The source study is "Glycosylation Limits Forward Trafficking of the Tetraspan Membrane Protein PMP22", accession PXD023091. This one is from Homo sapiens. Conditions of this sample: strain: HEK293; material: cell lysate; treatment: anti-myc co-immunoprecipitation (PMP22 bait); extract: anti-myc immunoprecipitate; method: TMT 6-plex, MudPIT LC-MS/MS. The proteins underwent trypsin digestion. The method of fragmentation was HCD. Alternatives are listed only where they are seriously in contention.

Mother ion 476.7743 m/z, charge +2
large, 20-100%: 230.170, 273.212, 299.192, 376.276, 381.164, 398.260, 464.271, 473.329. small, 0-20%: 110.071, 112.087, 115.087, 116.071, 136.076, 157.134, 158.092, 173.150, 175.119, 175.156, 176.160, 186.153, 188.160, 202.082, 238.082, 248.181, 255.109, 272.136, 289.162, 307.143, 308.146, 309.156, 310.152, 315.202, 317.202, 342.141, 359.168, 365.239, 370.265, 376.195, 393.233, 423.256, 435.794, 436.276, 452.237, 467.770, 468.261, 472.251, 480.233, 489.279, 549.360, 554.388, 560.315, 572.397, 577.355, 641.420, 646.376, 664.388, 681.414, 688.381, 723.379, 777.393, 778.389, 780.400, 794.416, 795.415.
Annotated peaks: 230.170 = tag ion; 464.271 = b2; 175.119 = y1; 577.355 = b3; 158.092 = y1-NH3; 664.388 = b4; 112.087 = immonium R-NH3; 272.136 = y3-NH3; 359.168 = y4-NH3; 468.261 = precursor-NH3++; 436.276 = a2; 549.360 = a3; 489.279 = y5; 467.770 = precursor-H2O++; 646.376 = b4-H2O; 376.195 = y4; 317.202 = b1; 289.162 = y3; 472.251 = y5-NH3
Likeliest peptide: [TMT6plex]-SFLSGGR
P(correct): 99%
Modifications: a TMT 6/10/11-plex tag on the N-terminus
Elemental formula: C39[13C]4H70N11[15N]O12
Precursor error: -0.0 ppm
Explained intensity: 23%
From protein: Plexin-B1 (PLXNB1, O43157)
Order taken from the database: none